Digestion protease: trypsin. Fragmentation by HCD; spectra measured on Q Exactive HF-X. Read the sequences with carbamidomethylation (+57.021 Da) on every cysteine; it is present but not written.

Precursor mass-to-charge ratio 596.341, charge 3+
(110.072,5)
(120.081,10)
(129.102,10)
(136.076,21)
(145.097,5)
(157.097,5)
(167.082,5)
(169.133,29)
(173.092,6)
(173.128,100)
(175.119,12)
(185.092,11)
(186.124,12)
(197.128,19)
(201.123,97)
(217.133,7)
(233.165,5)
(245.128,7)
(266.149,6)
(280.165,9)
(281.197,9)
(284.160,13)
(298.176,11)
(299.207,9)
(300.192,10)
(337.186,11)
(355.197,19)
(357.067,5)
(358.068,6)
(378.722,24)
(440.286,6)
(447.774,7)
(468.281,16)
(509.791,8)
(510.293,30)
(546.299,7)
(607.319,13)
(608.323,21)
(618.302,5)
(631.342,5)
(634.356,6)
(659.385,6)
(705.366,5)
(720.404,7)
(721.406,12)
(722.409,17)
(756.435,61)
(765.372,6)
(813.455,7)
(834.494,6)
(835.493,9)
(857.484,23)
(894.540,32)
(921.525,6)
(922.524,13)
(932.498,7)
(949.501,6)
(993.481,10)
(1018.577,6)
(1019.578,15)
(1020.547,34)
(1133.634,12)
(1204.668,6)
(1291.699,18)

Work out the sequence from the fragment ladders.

The precursor appears at m/z 596.341 with charge 3+; its neutral mass is 1786.001 Da.

Stepping through the y ions from the C-terminus, beginning from water plus a proton (19.018):
y1 175.119: +156.101 = R
y 546.299: +371.180 = unidentified residues
y 659.385: +113.086 = L/I
y 756.435: +97.050 = P
y 857.484: +101.049 = T
y 1020.547: +163.063 = Y
y 1133.634: +113.087 = L/I
y 1204.668: +71.034 = A
y 1291.699: +87.031 = S
Going from the last y ion to the whole peptide (MH+): 495.31 = unidentified residues

b series, N-terminal residue first, counted from a proton (1.007):
b2 201.123: +200.116 = a gap that may be L/I + S, or T + V (this step gives no order)
b3 300.192: +99.069 = V

Given the precursor mass, the b ion at 300.192 and the y ion at 1291.699 break bonds that are 196.12 apart: a gap that may be P + V (this step gives no order)

These steps get as far as [gap 200.116]V[gap 196.12]SALYTPL[gap 371.180]R, leaving the gaps open. Leu and Ile weigh the same, so both are written L.

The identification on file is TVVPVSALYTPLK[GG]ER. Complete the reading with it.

Gap 200.116 -> TV (200.116)
Gap 196.12 -> PV (196.121)
Gap 371.180 -> K[GG]E (371.180)
Whole peptide: calculated 1785.999 Da, measured 1786.001.

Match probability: 99%
Fragment ions: [(136.076, "immonium Y"), (169.133, "int(VP-28)"), (173.128, "a2"), (175.119, "y1"), (197.128, "int(VP)"), (201.123, "b2"), (266.149, "int(PVS-18)"), (284.160, "int(PVS)"), (300.192, "b3"), (355.197, "int(PVSA)"), (378.722, "y5^2"), (468.281, "int(PVSAL)"), (546.299, "y3"), (631.342, "int(PVSALY)"), (659.385, "y4"), (756.435, "y5"), (857.484, "y6"), (1020.547, "y7"), (1133.634, "y8"), (1204.668, "y9"), (1291.699, "y10")]